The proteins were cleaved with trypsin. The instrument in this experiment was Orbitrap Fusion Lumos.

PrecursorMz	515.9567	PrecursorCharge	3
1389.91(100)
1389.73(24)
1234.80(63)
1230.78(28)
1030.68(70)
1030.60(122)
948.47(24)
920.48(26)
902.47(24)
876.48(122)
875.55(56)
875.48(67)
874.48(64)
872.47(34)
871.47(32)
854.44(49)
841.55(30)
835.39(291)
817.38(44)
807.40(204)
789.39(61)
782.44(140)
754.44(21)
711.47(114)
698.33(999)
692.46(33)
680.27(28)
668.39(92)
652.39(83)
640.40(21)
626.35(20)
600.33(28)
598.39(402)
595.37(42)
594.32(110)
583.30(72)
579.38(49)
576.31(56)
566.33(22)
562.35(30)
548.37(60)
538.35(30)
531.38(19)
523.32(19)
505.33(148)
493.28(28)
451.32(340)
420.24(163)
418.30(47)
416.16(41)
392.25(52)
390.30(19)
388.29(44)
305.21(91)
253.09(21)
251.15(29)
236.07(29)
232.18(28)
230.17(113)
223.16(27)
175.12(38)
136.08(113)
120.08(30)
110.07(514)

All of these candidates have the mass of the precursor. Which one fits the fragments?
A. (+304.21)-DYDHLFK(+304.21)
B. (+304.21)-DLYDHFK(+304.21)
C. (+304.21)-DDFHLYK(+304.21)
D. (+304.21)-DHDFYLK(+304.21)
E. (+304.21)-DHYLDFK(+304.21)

Selected: A, (+304.21)-DYDHLFK(+304.21).

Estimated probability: 0.99
Peak labels: 451.32 is y1, 598.39 is y2, 711.47 is y3, 420.24 is b1, 583.30 is b2, 698.33 is b3, 835.39 is b4, 948.47 is b5, 817.38 is b4-H2O, 392.25 is a1, 807.40 is a4, 920.48 is a5, 223.16 is internal-HL-CO, 251.15 is internal-HL, 253.09 is internal-DH, 416.16 is internal-YDH, 110.07 is H immonium, 120.08 is F immonium, 136.08 is Y immonium, 305.21 is intact tag